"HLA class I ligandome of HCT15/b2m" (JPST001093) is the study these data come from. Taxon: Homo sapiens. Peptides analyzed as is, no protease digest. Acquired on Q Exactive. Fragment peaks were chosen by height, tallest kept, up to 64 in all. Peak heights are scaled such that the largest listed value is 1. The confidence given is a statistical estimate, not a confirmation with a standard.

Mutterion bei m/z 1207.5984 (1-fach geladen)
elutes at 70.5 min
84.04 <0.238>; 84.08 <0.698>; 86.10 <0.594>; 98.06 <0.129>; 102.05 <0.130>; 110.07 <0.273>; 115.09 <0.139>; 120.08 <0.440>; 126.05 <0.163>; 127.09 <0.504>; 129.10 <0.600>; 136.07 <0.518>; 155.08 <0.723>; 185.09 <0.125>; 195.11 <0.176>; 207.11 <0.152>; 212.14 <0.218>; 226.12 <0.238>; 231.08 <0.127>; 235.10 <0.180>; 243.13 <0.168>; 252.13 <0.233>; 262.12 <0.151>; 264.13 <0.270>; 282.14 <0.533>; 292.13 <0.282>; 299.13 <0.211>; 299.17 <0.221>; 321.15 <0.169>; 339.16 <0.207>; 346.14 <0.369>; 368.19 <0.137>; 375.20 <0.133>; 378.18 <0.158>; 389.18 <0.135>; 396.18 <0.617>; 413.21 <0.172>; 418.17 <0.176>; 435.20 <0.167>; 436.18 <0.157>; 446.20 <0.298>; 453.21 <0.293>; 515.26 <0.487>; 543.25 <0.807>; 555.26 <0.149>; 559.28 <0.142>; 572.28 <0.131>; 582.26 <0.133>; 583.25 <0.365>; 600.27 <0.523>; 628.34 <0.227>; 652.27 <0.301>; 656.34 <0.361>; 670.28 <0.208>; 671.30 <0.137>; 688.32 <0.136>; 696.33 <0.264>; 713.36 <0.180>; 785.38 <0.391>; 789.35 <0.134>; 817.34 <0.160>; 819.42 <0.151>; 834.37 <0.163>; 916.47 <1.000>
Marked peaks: 819.42 -> y7, 916.47 -> y8 +P, 235.10 -> b2 +AY, 292.13 -> b3 +G, 389.18 -> b4 +P, 834.37 -> b8, 243.13 -> y2-H2O, 670.28 -> b7-NH3, 817.34 -> b8-NH3, 207.11 -> a2, 264.13 -> a3, 252.13 -> int(GPP), 282.14 -> int(PPS), 299.13 -> int(PSN), 339.16 -> int(GPPS), 375.20 -> int(NFL), 396.18 -> int(PPSN), 446.20 -> int(PSNF), 543.25 -> int(PPSNF), 559.28 -> int(PSNFL), 656.34 -> int(PPSNFL), 86.10 -> immonium L/I, 102.05 -> immonium E, 120.08 -> immonium F, 136.07 -> immonium Y
Proposed sequence: AYGPPSNFLEI, strong, 90%
PTMs: none; Calculated mass: 1206.5921 Da; Share of listed intensity explained: 45%; Bonds covered: 4 of 10